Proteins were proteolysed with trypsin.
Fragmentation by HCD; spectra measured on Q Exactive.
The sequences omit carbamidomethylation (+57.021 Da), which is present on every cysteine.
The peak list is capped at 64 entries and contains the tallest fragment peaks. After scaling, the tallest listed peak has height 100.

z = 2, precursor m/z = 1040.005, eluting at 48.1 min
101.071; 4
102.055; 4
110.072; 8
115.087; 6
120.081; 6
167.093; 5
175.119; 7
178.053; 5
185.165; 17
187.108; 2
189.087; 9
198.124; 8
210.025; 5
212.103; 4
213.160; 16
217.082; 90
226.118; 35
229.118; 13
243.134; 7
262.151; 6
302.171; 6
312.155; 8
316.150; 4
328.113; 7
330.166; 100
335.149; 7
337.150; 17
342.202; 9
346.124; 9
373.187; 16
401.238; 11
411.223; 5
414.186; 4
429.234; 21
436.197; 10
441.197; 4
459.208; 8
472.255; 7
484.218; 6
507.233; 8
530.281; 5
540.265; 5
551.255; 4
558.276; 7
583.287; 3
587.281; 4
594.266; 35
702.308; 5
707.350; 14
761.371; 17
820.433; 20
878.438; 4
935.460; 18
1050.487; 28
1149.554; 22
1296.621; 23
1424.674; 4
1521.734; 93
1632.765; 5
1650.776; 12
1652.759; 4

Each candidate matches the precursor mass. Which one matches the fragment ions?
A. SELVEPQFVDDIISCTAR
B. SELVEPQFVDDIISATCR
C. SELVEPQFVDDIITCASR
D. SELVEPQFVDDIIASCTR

Option: B; peptide: SELVEPQFVDDIISATCR. b and y ions that find a matching peak: 17 for A, 19 for B, 17 for C and 17 for D.

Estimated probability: 0.99
Peaks accounted for: y1 = 175.12; y2 = 335.15; y3 = 436.20; y4 = 507.23; y5 = 594.27; y6 = 707.35; y7 = 820.43; y8 = 935.46; y9 = 1050.49; y10 = 1149.55; y11 = 1296.62; y12 = 1424.67; y13 = 1521.73; y13^2 = 761.37; y14 = 1650.78; b2 = 217.08; b3 = 330.17; b4 = 429.23; b5 = 558.28; y14-H2O = 1632.77; b3-H2O = 312.16; b4-H2O = 411.22; b5-H2O = 540.27; a2 = 189.09; a3 = 302.17; a4 = 401.24; a5 = 530.28; int LV-CO = 185.17; int PQ-CO = 198.12; int LV = 213.16; int PQ = 226.12; int VE = 229.12; int EL = 243.13; int ELV = 342.20; int PQF = 373.19; int PQFV = 472.26; int PQFVD = 587.28; int PQFVDD = 702.31; imm. Q = 101.07; imm. E = 102.06; imm. F = 120.08